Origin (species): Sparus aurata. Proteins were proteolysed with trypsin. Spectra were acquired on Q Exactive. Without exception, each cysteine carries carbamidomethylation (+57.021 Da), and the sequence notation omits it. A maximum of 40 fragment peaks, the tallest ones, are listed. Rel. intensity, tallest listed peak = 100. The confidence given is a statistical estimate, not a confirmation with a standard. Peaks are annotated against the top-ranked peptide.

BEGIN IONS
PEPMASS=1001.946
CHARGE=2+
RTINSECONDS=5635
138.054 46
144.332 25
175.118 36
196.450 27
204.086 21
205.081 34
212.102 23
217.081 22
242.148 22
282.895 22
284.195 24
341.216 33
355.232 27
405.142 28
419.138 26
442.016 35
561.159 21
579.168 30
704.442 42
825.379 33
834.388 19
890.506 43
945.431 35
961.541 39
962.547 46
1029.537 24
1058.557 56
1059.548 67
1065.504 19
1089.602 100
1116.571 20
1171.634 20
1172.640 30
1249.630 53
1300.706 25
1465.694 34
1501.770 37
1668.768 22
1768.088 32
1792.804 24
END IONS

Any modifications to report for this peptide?
The answer is no.

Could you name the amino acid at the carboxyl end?
D, aspartate.

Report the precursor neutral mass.
2001.877 Da, obtained as 2 × (m/z − 1.00728).

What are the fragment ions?
205.081 is y2+ +AD, 284.195 is b3+ +LGL, 355.232 is b4+ +A, 704.442 is b7+ +VIH, 890.506 is b9+ +GE, 961.541 is b10+ +A, 1089.602 is b11+ +Q, 1249.630 is b12+ +C, 1465.694 is b14+ +SE, 834.388 is b16++ +SD, 825.379 is b16-H2O++, 242.148 is internal GLA, 341.216 is internal GLAV, 405.142 is internal SDMA, 419.138 is internal SESD, 962.547 is b10+ iso1

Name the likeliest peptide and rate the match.
LGLAVIHGEAQCSESDMAD
Posterior probability: 0.99
Competing matches: n/a

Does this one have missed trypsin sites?
No.

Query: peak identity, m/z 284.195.
The identity of the m/z 284.195 peak is b3+: the first 3 residues (LGL), charge 1+.

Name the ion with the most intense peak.
At m/z 1089.602: b11+, corresponding to the first 11 residues (LGLAVIHGEAQ), charge 1+.